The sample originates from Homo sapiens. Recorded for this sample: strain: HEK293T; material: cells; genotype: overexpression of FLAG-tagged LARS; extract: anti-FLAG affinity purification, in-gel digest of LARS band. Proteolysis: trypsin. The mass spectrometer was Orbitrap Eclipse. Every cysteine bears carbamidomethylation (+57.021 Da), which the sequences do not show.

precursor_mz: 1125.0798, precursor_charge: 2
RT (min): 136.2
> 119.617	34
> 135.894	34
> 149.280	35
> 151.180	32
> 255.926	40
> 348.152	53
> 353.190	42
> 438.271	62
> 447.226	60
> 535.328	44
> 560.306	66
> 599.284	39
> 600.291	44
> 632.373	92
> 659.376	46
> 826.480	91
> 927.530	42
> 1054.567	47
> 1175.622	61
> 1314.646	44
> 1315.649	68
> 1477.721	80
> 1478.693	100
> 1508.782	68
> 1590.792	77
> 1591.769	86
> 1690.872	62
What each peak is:
599.284 → y_5
1054.567 → y_10
1314.646 → y_12
1477.721 → y_13
1590.792 → y_14
447.226 → b_4
560.306 → b_5
659.376 → b_6
1315.649 → y_12 M+1
Candidate peptides:
1. VFEALVIYMESLALAHADEK, strong, 90%
Modified residues: none
Molecular formula: C103H161N23O31S
Share of listed intensity explained: 34%
Precursor neutral mass: 2248.145 Da
Peptide ends: one end was not made by the enzyme